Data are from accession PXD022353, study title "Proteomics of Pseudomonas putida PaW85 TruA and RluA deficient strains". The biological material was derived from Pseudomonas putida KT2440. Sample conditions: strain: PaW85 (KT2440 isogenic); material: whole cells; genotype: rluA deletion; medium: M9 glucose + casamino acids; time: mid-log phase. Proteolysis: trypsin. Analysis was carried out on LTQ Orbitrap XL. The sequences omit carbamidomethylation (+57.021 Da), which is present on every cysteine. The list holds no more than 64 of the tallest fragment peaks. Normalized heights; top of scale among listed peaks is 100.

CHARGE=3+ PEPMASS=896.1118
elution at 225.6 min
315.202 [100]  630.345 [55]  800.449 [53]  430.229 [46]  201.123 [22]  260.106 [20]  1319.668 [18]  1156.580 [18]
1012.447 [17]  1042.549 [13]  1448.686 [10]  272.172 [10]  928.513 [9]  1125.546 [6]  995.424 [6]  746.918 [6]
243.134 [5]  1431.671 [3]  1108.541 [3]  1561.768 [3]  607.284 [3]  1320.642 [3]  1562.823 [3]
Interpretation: SLMQFYGNALLEYNNQGITVDPAK
Estimated probability: 99%
Other possibilities: none
Formula: C120H184N30O38S; Precursor error: +1.0 ppm; Explained intensity: 94%; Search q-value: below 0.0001; Stretches of unproven order: S1-L2, M3-F5, Y6-A9, G17-I18, T19-V20, P22-K24
Matched peaks:
201.123,b2
243.134,internal LE
260.106,internal MQ
315.202,y3
430.229,y4
607.284,b5
630.345,y6
800.449,y8
928.513,y9
995.424,b9-17
1012.447,b9
1042.549,y10
1125.546,b10
1156.580,y11
1319.668,y12
1431.671,y13-17
1448.686,y13
1561.768,y14